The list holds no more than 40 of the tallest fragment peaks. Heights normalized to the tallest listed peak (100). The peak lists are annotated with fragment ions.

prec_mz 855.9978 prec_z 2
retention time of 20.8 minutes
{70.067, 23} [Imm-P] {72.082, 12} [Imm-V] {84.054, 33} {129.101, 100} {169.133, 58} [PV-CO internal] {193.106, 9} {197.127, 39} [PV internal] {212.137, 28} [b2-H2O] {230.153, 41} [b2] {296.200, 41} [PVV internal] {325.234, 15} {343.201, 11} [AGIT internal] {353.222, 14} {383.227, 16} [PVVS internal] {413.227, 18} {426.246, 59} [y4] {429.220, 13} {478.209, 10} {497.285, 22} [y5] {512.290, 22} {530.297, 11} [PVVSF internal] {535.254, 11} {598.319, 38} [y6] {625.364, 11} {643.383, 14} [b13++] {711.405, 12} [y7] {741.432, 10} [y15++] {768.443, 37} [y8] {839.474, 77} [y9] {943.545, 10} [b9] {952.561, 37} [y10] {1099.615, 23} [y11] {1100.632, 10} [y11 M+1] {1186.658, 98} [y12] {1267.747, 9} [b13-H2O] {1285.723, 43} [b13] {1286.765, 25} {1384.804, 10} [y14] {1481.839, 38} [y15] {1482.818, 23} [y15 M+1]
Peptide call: TKPVVSFIAGITAPPGR (confidence 99%)
PTMs: none
Molecular formula: C79H131N21O21
Theoretical neutral mass: 1709.9828 Da
Precursor mass error: -1.0 ppm
Intensity explained: 75%
Backbone bonds with an ion: 11 of 16
From protein: Succinate--CoA ligase [ADP/GDP-forming] subunit alpha, mitochondrial (LOC551403, A0A7M7R8B3)
Precursor neutral mass: 1709.981 Da
Order not fixed by the main ion series: T1-K2, P14-R17

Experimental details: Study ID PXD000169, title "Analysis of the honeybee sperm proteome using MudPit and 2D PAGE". Organism: Apis mellifera. Recorded for this sample: material: sperm; time: adult male, 2-3 weeks after emergence; method: MudPIT, strong cation exchange then C18, Agilent QTOF. The proteins had been digested by trypsin.